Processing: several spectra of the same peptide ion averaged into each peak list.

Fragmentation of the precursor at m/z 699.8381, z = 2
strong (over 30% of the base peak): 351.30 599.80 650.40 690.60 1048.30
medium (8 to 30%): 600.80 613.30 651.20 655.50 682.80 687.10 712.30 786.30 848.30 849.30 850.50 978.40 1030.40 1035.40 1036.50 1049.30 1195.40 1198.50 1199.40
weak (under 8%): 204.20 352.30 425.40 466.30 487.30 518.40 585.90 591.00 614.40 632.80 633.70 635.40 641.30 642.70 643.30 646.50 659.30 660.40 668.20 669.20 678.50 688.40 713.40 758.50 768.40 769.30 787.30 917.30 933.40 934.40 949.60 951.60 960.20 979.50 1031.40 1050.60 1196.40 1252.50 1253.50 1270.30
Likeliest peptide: VTYGEHVFDFGK [99%]
Modifications: none | Formula: C66H91N15O19 | Intensity explained: 74% | From protein: Lysine--tRNA ligase, heat inducible (lysU, P0A8N5) | Protein positions: 311-322 | Taxon: Escherichia coli
What each peak is: 204.20 -> y(2) | 351.30 -> y(3) | 466.30 -> y(4) | 613.30 -> y(5) | 712.30 -> y(6) | 849.30 -> y(7) | 978.40 -> y(8) | 1035.40 -> y(9) | 518.40 -> y(9)++ | 1198.50 -> y(10) | 599.80 -> y(10)++ | 650.40 -> y(11)++ | 687.10 -> b(6) | 786.30 -> b(7) | 933.40 -> b(8) | 1048.30 -> b(9) | 1195.40 -> b(10) | 1252.50 -> b(11) | 669.20 -> b(6)-H2O | 768.40 -> b(7)-H2O | 1030.40 -> b(9)-H2O | 659.30 -> a(6) | 690.60 -> prec-H2O++ | 352.30 -> y(3) isotope | 614.40 -> y(5) isotope | 713.40 -> y(6) isotope | 787.30 -> b(7) isotope | 979.50 -> y(8) isotope | 1031.40 -> b(9)-H2O isotope | 1036.50 -> y(9) isotope | 1049.30 -> b(9) isotope | 1196.40 -> b(10) isotope | 1199.40 -> y(10) isotope | 1253.50 -> b(11) isotope

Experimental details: In terms of species, the sample is from Escherichia coli. For these spectra the fragmentation method was CID. Expect fragment mass errors of up to 0.5 m/z.